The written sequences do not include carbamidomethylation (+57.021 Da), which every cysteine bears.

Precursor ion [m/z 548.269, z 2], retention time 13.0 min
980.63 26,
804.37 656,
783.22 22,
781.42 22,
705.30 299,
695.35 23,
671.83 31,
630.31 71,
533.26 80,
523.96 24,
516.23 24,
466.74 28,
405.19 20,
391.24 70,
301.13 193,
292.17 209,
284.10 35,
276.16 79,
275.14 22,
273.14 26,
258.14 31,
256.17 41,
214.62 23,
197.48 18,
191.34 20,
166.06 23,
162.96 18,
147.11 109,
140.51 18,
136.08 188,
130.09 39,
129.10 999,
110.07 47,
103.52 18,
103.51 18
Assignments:
| m/z | ion |
|---|---|
| 147.11 | y1 |
| 276.16 | y2 |
| 405.19 | y3 |
| 533.26 | y4 |
| 705.30 | y6 |
| 804.37 | y7 |
| 466.74 | y8 2+ |
| 292.17 | b2 |
| 391.24 | b3 |
| 129.10 | y1-H2O |
| 130.09 | y1-NH3 |
| 258.14 | y2-H2O |
| 516.23 | y4-NH3 |
| 275.14 | b2-NH3 |
| 273.14 | b5-H2O 2+ |
| 136.08 | Y immonium |
Proposed peptides: {"YKVGDQEEK": "very high, 99%"}
Chemical formula: C47H74N12O18 | Monoisotopic mass: 1094.5244 Da | Precursor neutral mass: 1094.523 Da | Stretches of unproven order: G4-D5

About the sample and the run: The origin of the sample is Homo sapiens. The sample: strain: MCF7; material: cell line. Protein digestion was performed with trypsin. Tandem mass spectra were obtained by HCD.